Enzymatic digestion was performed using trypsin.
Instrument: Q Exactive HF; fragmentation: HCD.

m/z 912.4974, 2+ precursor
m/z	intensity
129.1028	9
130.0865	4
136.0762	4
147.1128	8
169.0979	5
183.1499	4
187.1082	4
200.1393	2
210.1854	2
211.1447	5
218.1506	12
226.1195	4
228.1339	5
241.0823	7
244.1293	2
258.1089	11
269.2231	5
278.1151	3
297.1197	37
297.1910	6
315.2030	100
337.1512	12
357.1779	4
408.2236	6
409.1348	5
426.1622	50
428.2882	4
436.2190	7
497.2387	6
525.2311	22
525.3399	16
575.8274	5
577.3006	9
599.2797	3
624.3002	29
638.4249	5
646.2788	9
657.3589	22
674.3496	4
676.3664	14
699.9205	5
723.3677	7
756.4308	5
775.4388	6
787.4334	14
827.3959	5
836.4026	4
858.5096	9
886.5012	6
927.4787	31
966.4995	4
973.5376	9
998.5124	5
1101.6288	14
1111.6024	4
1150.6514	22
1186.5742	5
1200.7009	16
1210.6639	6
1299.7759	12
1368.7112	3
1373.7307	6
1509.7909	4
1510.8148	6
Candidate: (pyro)-QGQEVVVKDGYIPLPAK
Posterior probability: 0.99
Precursor error: -1.5 ppm
Cleavages seen: 13 of 16
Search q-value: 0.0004
Neutral mass: 1822.980 Da
Fragment annotation:
129.1028  y1-H2O
130.0865  y1-NH3
136.0762  Y immonium
147.1128  y1
169.0979  int. PA
183.1499  int. IP-CO
200.1393  y2-H2O
211.1447  int. IP
218.1506  y2
244.1293  int. KD
258.1089  int. QE
297.1197  b3
297.1910  y3-H2O
315.2030  y3
357.1779  int. QEV
409.1348  b4-NH3
426.1622  b4
428.2882  y4
497.2387  a5
525.2311  b5
525.3399  y5
624.3002  b6
638.4249  y6
699.9205  y13++
723.3677  b7
858.5096  y8
966.4995  b9
973.5376  y9
1101.6288  y10
1186.5742  b11
1200.7009  y11
1299.7759  y12
1509.7909  b14